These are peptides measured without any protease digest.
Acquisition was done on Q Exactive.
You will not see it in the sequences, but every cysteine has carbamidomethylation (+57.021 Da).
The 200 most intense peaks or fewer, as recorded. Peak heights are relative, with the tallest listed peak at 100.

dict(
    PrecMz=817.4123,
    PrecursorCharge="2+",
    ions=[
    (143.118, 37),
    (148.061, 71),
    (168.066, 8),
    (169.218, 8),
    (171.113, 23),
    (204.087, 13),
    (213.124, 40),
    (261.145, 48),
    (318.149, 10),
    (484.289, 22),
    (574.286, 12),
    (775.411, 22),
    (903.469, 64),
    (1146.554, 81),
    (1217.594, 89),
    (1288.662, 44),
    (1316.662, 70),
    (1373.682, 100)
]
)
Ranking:
* VRIDQYQGADAVGLE | 99%
Mass error: -0.4 ppm | Matched intensity: 88% | Backbone bonds with an ion: 8 of 14 | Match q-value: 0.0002 | Protein's organism: Mus musculus | Order taken from the database: V1-D4, Q5-Y6, G8-D10
Peak annotations: 143.12 [int. AV-CO], 148.06 [y1], 171.11 [int. AV], 261.15 [y2], 484.29 [b4], 775.41 [b6], 903.47 [b7], 1146.55 [b10], 1217.59 [b11], 1288.66 [a12], 1316.66 [b12], 1373.68 [b13]